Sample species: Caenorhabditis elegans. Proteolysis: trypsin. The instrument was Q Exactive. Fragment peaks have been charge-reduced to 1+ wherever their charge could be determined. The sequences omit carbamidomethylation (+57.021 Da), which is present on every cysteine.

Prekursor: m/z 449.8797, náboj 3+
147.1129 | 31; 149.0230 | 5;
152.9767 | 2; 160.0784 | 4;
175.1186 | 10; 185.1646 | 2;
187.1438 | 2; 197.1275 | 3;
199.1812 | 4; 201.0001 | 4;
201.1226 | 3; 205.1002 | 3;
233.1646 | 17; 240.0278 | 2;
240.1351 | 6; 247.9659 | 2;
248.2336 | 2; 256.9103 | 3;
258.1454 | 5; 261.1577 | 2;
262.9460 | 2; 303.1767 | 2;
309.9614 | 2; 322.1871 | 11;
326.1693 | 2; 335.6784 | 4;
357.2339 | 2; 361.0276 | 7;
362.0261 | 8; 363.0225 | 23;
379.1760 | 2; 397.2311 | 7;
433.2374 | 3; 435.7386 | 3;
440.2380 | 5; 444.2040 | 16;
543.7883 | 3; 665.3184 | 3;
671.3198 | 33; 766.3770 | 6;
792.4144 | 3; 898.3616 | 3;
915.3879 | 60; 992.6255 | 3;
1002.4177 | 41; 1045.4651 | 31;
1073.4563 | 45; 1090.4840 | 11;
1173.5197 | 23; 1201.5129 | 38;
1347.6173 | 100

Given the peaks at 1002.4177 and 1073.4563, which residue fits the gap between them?
Gap of 71.0386 observed, consistent with residue mass 71.0371 for alanine (A).

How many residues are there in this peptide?
Length: 11 residues.

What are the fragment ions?
y1 = 147.11 | y4 = 433.24 | b5 = 671.32 | b7 = 915.39 | b8 = 1002.42 | b9 = 1073.46 | b10 = 1201.51 | y2-17 = 258.15 | b7-17 = 898.36 | a9 = 1045.47 | a10 = 1173.52 | parent-17(3+) = 444.20 | parent = 1347.62

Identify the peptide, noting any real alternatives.
RRNEDEDSAQK (90%)

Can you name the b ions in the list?
b5, b7, b8, b9 and b10.

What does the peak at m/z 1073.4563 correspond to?
m/z 1073.4563: b9, the first 9 residues (RRNEDEDSA), charge 1+.

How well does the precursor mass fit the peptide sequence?
Theoretical m/z 449.8798; mass error -0.1 ppm.